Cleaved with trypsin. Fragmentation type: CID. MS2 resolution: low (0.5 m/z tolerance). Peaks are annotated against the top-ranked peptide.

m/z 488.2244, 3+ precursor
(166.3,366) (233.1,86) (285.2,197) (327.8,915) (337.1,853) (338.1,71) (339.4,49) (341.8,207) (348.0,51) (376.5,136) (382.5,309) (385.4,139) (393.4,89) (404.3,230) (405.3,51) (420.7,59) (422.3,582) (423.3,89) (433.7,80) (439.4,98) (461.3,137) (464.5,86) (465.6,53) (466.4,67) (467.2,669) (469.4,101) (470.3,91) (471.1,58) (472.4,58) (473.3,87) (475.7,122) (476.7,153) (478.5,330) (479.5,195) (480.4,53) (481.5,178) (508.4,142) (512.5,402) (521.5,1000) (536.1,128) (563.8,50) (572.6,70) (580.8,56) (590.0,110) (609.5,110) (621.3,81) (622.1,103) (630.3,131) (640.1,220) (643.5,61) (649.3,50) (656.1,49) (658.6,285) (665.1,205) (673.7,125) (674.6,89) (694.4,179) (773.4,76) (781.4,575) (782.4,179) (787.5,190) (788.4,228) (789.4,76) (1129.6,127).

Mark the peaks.
mz,ion
393.4,y3
508.4,y4
694.4,y5
348.0,y5^2
781.4,y6
521.5,y8^2
590.0,y9^2
285.2,b2
422.3,b3
341.8,b5^2
385.4,b6^2
478.5,b7^2
536.1,b8^2
609.5,b9^2
382.5,y6-H2O^2
512.5,y8-H2O^2
580.8,y9-H2O^2
404.3,b3-H2O
469.4,b7-H2O^2
658.6,y10^2 or b10^2
405.3,b3-H2O iso1
423.3,b3 iso1
782.4,y6 iso1

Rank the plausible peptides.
{"FHHPYSWDM(ox)VK": "almost certain"}

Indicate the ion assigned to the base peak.
You are looking at y8^2 at m/z 521.5, which corresponds to the last 8 residues (PYSWDMVK), charge 2+.

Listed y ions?
y3, y4, y5, y6, y8 and y9.

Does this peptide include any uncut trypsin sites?
No missed cleavages.

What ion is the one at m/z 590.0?
Identity of m/z 590.0: y9^2 - the last 9 residues (HPYSWDMVK), charge 2+.